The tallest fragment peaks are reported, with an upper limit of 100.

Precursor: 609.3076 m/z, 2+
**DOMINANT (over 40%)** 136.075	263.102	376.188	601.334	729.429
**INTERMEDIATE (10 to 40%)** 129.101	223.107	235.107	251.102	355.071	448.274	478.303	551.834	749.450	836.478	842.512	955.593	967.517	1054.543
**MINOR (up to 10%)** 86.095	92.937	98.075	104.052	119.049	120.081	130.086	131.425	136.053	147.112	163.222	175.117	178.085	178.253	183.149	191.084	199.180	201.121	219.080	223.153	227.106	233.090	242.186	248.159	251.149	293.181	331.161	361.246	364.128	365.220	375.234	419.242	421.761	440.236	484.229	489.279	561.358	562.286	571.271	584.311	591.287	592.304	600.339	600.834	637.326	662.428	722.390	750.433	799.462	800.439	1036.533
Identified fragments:
147.112  y1 +K
248.159  y2 +T
361.246  y3 +L
448.274  y4 +S
561.358  y5 +L
749.450  y7 +ST
836.478  y8 +S
967.517  y9 +M
1054.543  y10 +S
251.102  b2 +YS
129.101  y1-H2O
130.086  y1-NH3
1036.533  y10-H2O
233.090  b2-H2O
364.128  b3-H2O
223.107  a2
86.095  Imm-L/I
104.052  Imm-M
136.075  Imm-Y
Best candidate: YSMSSTLSLTK [firm]
PTMs: none | Chemical formula: C52H88N12O19S | Calculated monoisotopic mass: 1216.6009 Da | Precursor error: -0.2 ppm | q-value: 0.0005 | Precursor neutral mass: 1216.601 Da | Residues whose order the peaks leave open: S5-T6

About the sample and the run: Recorded for this sample: organism: Saccharomyces cerevisiae. Proteolysis was carried out with trypsin. Fragmentation method: HCD.